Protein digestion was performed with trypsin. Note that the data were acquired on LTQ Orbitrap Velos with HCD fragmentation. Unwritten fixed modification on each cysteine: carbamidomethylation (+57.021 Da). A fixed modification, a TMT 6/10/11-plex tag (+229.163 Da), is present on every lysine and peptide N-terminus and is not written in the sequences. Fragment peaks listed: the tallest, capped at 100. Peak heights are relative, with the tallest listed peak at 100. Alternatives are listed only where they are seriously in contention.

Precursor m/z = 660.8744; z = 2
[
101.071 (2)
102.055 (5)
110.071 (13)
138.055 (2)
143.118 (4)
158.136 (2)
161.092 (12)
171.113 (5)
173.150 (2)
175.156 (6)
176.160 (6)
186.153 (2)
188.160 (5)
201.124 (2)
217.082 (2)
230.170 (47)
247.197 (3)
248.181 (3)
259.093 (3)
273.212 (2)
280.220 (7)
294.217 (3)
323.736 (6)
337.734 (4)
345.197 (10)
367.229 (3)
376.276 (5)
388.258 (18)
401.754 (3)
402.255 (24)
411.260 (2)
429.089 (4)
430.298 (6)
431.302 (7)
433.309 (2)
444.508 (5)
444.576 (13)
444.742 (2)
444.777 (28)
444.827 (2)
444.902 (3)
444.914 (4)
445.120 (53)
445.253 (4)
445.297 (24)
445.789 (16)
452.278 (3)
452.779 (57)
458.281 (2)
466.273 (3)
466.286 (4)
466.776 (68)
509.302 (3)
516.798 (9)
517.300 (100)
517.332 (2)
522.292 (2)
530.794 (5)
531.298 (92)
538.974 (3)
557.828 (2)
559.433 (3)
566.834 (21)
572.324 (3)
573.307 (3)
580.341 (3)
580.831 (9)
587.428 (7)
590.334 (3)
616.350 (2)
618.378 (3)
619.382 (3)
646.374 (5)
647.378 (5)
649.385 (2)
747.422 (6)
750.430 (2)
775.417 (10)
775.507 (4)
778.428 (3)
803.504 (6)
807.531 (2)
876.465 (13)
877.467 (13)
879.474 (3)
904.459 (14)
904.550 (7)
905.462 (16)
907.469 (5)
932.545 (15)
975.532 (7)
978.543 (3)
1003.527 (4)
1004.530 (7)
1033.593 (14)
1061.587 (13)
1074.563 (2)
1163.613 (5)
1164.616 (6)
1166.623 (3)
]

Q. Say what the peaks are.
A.
102.055 immonium E
161.092 y2
230.170 whole tag
466.776 b4++
522.292 b5-H2O++
531.298 b5++
559.433 a1
572.324 b6-NH3++
580.831 b6++
587.428 b1
616.350 b7++
775.507 a3
803.504 b3
904.550 a4
932.545 b4
1033.593 a5
1061.587 b5

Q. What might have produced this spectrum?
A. KSEEEVAA
Est. probability: 95%

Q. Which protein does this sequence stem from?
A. Lactotransferrin (LTF, P02788), residues 352 to 359.

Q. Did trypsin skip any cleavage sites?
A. 1, on the C-terminal side of K1.

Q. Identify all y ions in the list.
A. y2.